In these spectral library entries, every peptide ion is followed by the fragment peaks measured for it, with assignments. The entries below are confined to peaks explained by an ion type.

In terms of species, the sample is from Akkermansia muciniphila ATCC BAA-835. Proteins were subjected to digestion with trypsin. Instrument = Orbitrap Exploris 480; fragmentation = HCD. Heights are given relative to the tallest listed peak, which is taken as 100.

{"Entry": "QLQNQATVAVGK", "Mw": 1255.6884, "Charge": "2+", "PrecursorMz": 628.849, "peak_mz": [101.07, 129.10, 130.09, 147.11, 186.12, 200.10, 204.13, 214.15, 224.14, 225.12, 242.15, 303.20, 353.18, 374.24, 473.31, 499.28, 574.36, 595.29, 619.85, 645.39, 766.38, 773.45, 870.47, 887.50, 936.49, 998.52, 1015.55, 1035.57], "rel_int": [30, 88, 11, 31, 15, 33, 71, 42, 14, 12, 25, 26, 18, 37, 14, 15, 28, 18, 100, 40, 11, 24, 10, 46, 19, 15, 29, 13], "ion": ["a1", "y1-H2O", "y1-NH3", "y1", "y2-H2O", "int. QA", "y2", "a2", "b2-H2O", "b2-NH3", "b2", "y3", "b3-NH3", "y4", "y5", "y10-H2O++", "y6", "b5-NH3", "p-H2O++", "y7", "b7-H2O", "y8", "y9-NH3", "y9", "b9-H2O", "y10-NH3", "y10", "b10-H2O"]}
How sure: 90%

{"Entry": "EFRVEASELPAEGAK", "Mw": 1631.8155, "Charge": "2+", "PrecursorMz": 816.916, "peak_mz": [129.10, 130.09, 147.11, 169.10, 218.15, 249.13, 275.17, 298.14, 355.16, 386.21, 404.21, 426.20, 433.22, 474.73, 475.24, 531.27, 554.30, 572.30, 579.80, 615.31, 661.33, 670.35, 679.83, 685.39, 708.35, 732.37, 743.88, 752.39, 807.91, 814.43, 819.40, 901.47, 920.45, 948.44, 972.49, 1033.53, 1043.53, 1044.51, 1061.53, 1200.63, 1201.62, 1229.62, 1358.66, 1415.70, 1458.73, 1486.71], "rel_int": [18, 10, 25, 6, 12, 3, 44, 10, 14, 5, 18, 7, 7, 4, 4, 4, 6, 74, 5, 4, 8, 5, 3, 17, 5, 5, 5, 58, 64, 4, 4, 6, 5, 48, 10, 13, 6, 3, 100, 6, 11, 18, 31, 11, 6, 20], "ion": ["y1-H2O", "y1-NH3", "y1", "int. PA", "y2", "a2", "y3", "int. PAE", "int. PAEG", "y4-H2O", "y4", "int. PAEGA", "b3", "b8++", "y5", "b9++", "y6-H2O", "y6", "b10++", "b11++", "b5", "y13-NH3++", "b12++", "y7", "b13++", "b6", "y14-NH3++", "y14++", "p-H2O++", "y8", "b7", "y9", "a8", "b8", "y10", "a9", "b9-H2O", "b9-NH3", "b9", "y12", "a11", "b11", "b12", "b13", "a14", "b14"]}
How sure: 99%

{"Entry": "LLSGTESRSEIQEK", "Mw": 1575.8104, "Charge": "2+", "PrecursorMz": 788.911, "peak_mz": [129.10, 130.09, 147.11, 199.18, 227.18, 258.15, 276.16, 387.19, 404.22, 517.30, 632.31, 675.83, 732.37, 976.51, 1060.53, 1173.61, 1263.60, 1301.66, 1350.65], "rel_int": [80, 38, 100, 49, 32, 20, 25, 15, 16, 12, 16, 76, 39, 16, 31, 35, 18, 35, 68], "ion": ["y1-H2O", "y1-NH3", "y1", "a2", "b2", "y2-H2O", "y2", "y3-NH3", "y3", "y4", "y11++", "y12++", "y13++", "y8", "b10", "b11", "y11", "b12", "y12"]}
How sure: 99%

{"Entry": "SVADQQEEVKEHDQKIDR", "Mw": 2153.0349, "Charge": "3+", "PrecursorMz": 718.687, "peak_mz": [101.07, 159.11, 175.12, 187.11, 258.14, 315.13, 373.17, 456.24, 584.81, 632.97, 634.34, 656.65, 659.38, 689.86, 698.86, 713.01, 754.38, 763.38, 774.41, 818.41, 818.90, 827.41, 882.93, 891.44, 911.46, 940.44, 948.96, 975.47, 975.96, 984.47, 1040.51, 1168.60], "rel_int": [4, 100, 23, 44, 9, 5, 4, 5, 8, 8, 6, 30, 15, 4, 8, 5, 6, 17, 8, 7, 15, 17, 19, 16, 11, 6, 29, 6, 13, 91, 10, 7], "ion": ["imm. Q", "a2", "y1", "b2", "b3", "int. ADQ", "b4", "y7++", "y9++", "y15+++", "y10++", "y16+++", "y5", "y11-H2O++", "y11++", "p-NH3+++", "y12-H2O++", "y12++", "y6", "y13-H2O++", "y13-NH3++", "y13++", "y14-NH3++", "y14++", "y7", "y15-NH3++", "y15++", "y16-H2O++", "y16-NH3++", "y16++", "y8", "y9"]}
How sure: 99%